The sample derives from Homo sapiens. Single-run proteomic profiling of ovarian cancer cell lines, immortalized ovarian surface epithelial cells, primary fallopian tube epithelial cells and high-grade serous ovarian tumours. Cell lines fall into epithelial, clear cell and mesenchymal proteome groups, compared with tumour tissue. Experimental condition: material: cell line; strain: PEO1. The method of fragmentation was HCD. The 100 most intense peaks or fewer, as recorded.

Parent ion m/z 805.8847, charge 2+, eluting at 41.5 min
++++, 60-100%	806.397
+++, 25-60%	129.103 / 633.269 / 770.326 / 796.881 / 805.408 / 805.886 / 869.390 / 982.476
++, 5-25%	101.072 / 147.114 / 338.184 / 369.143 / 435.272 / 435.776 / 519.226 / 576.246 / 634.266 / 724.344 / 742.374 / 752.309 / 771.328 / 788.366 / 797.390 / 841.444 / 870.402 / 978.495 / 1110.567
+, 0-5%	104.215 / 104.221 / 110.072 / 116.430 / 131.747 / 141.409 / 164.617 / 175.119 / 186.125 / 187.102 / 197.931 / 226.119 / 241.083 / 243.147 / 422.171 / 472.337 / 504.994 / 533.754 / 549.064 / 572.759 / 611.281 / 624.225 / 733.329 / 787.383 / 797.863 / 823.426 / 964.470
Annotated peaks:
ion	m/z
y7	770.326
p^2+	805.886
y6	633.269
y1-18	129.103
y9	982.476
y8	869.390
p-18^2+	796.881
p-18^2+ M+1	797.390
y4	519.226
b6	742.374
y5	576.246
b7	841.444
y7 M+1	771.328
b3-18	369.143
y10	1110.567
y7-18	752.309
y1	147.114
b8	978.495
imm(Q)	101.072
b2-18	241.083
int NK	243.147
b7-18	823.426
b5-18	611.281
y3	422.171
y9-18	964.470
imm(H)	110.072
Peptide call: EEQNKLVHGGPC(cam)DK (0.99)
Calculated monoisotopic mass: 1609.7519 Da | Cleavages seen: 9 of 13 | Source protein: Kallikrein-6 (KLK6, Q92876) | Position in protein: 17-30 | Species: Homo sapiens | Precursor neutral mass: 1609.755 Da | Order taken from the database: E1-N4, C12-D13